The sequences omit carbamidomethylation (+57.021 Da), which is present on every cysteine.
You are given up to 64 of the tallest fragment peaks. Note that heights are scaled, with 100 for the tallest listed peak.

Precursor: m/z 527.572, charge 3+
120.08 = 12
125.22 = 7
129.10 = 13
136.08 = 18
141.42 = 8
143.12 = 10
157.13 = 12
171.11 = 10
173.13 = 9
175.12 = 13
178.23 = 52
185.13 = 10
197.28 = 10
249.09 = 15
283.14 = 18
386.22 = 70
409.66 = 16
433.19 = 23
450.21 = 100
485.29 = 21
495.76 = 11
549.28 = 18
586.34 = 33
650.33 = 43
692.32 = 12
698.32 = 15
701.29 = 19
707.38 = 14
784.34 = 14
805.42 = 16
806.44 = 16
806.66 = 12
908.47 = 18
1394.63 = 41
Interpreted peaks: 175.12 -> y1; 450.21 -> y3; 549.28 -> y4; 650.33 -> y5; 171.11 -> b2; 701.29 -> b6; 386.22 -> y3-CH4SO; 485.29 -> y4-CH4SO; 143.12 -> a2; 136.08 -> imm Y
Sequences that fit:
1. VAYHDDTETVQM(ox)R	0.99
Modified residues: oxidation on M12; Monoisotopic mass: 1579.6937 Da; Explained intensity: 44%; Backbone bonds with an ion: 6 of 12; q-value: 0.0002; Observed mass: 1579.694 Da

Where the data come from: The study covers Spodoptera frugiperda and Trichoplusia ni. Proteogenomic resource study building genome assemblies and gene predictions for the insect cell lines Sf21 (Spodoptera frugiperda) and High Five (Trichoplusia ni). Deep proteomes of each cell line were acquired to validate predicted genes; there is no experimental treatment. The sample: strain: High Five; material: cells; extract: tryptic peptides, high pH reversed-phase prefractionated; method: MaxQuant Andromeda peak list, HCD FTMS. Proteins were subjected to digestion with trypsin. Peaks come from MaxQuant's processed lists, in which most multiply charged fragments are given as 1+.